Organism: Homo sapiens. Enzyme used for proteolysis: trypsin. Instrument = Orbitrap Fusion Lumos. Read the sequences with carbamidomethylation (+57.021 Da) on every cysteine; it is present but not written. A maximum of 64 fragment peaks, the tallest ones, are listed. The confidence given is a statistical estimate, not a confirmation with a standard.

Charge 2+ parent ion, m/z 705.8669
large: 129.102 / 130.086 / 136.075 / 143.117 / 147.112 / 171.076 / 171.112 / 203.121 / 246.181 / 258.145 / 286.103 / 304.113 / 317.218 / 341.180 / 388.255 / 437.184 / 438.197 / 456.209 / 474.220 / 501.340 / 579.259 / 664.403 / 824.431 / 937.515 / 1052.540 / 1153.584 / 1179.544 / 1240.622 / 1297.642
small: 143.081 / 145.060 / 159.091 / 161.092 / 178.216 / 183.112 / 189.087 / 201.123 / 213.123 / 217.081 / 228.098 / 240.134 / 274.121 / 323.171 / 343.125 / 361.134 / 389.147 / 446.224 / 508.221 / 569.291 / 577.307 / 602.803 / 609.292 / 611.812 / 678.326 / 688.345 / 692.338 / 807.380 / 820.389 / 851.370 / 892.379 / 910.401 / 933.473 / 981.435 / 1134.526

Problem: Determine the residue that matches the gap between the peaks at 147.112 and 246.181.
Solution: The step is 99.069; valine (V) has residue mass 99.068 and matches it.

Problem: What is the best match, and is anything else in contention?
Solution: LGSTDLCYIAAVK (99%)

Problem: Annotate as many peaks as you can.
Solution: y1-H2O at 129.102; y1-NH3 at 130.086; Imm-Y at 136.075; internal AA at 143.081; a2 at 143.117; internal GS at 145.060; y1 at 147.112; internal ST-CO at 161.092; internal ST-H2O at 171.076; b2 at 171.112; internal ST at 189.087; internal TD at 217.081; b3-H2O at 240.134; y2 at 246.181; b3 at 258.145; internal LC at 274.121; internal STD-H2O at 286.103; internal STD at 304.113; y3 at 317.218; b4-H2O at 341.180; internal GSTD at 361.134; y4 at 388.255; internal DLC at 389.147; internal LCY at 437.184; a5 at 446.224; b5-H2O at 456.209; b5 at 474.220; y5 at 501.340; internal CYIA at 508.221; b6-H2O at 569.291; y11-H2O^2+ at 611.812; y6 at 664.403; y7 at 824.431; b8-H2O at 892.379; b8 at 910.401; y8 at 937.515; y9 at 1052.540; y10 at 1153.584; y11 at 1240.622; y12 at 1297.642

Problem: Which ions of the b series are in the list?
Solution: b2, b3, b5 and b8.

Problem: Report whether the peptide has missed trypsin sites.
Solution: It has none.

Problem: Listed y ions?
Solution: y1, y2, y3, y4, y5, y6, y7, y8, y9, y10, y11 and y12.